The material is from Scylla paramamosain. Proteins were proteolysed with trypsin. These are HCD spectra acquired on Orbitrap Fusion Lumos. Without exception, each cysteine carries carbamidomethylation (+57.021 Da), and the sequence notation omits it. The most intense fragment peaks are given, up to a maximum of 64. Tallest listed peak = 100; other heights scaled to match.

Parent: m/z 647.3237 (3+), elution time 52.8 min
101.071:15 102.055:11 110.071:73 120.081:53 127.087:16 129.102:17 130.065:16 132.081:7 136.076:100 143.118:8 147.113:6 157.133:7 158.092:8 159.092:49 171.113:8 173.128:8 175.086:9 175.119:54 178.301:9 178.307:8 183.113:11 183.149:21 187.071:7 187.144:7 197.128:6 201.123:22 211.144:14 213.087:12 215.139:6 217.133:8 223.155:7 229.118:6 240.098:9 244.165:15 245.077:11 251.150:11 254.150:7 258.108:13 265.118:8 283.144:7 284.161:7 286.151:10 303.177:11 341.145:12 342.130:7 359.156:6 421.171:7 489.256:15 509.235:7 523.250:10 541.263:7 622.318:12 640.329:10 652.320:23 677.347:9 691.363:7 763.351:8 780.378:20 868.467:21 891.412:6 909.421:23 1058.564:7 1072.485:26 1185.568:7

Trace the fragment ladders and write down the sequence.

Precursor neutral mass is 1938.949 Da (m/z 647.3237, charge state 3+).

y series, read from the C-terminus, starting from water plus a proton (19.018):
y1 175.119: +156.101 = R
y2 303.177: +128.058 = Q
y3 489.256: +186.079 = W
y4 652.320: +163.064 = Y
y5 780.378: +128.058 = Q
y6 909.421: +129.043 = E
y7 1072.485: +163.064 = Y
y8 1185.568: +113.083 = L/I
Last y -> MH+ (whole peptide): 754.39 = an open gap

b ladder, read from the N-terminal end, beginning with a proton (1.007):
b2 258.108: +257.101 = possibly A + W, or C(+57.02) + P, or E + Q
b3 359.156: +101.048 = T

Across the two ladders, b 359.156 to the complement of y 1185.568: 396.24 = an open gap

That gives <257.101>T<396.24>LYEQYWQR; these steps do not settle the rest. Leu and Ile weigh the same, so both are written L.

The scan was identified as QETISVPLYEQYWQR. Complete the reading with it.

257.101 Da is QE, whose residues add up to 257.101.
396.24 Da is ISVP, whose residues add up to 396.237.
Calculated mass 1938.948 Da; observed 1938.949 Da.

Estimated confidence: confident
Fragment assignments:
175.119 y1
303.177 y2
489.256 y3
652.320 y4
780.378 y5
909.421 y6
1072.485 y7
1185.568 y8
258.108 b2
359.156 b3
158.092 y1-17
286.151 y2-17
763.351 y5-17
891.412 y6-18
240.098 b2-18
341.145 b3-18
342.130 b3-17
541.263 b5-18
640.329 b6-18
101.071 a1
173.128 internal IS-28
183.113 internal IS-18
183.149 internal PL-28
187.144 internal TI-28
197.128 internal VP
201.123 internal IS
211.144 internal PL
215.139 internal TI
284.161 internal SVP
421.171 internal YEQ
102.055 imm(E)
136.076 imm(Y)
159.092 imm(W)